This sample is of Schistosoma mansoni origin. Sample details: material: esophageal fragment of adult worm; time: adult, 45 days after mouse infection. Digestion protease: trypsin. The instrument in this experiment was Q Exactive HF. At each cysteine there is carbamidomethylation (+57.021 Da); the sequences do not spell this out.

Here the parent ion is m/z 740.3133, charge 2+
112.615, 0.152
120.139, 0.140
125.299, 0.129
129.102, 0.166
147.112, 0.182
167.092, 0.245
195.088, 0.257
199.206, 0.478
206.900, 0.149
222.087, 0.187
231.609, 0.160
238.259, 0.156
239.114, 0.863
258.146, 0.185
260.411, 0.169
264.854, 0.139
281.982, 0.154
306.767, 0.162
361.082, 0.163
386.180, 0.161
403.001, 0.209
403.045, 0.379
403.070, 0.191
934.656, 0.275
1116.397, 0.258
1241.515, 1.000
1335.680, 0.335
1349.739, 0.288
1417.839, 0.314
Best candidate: THFEEETSNEEK
Reliability: probable
Mods: none
Chemical formula: C61H90N16O27
Calculated monoisotopic mass: 1478.6161 Da
Precursor mass error: -2.8 ppm
Cleavages seen: 3 of 11
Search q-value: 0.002
From protein: GRIP domain-containing protein (A0A3Q0KPN8)
Residues the ladder does not order: T1-H2, E4-E11
Ions assigned:
y1: 147.11
y10: 1241.52
b2: 239.11
b3: 386.18
y1-H2O: 129.10
y2-H2O: 258.15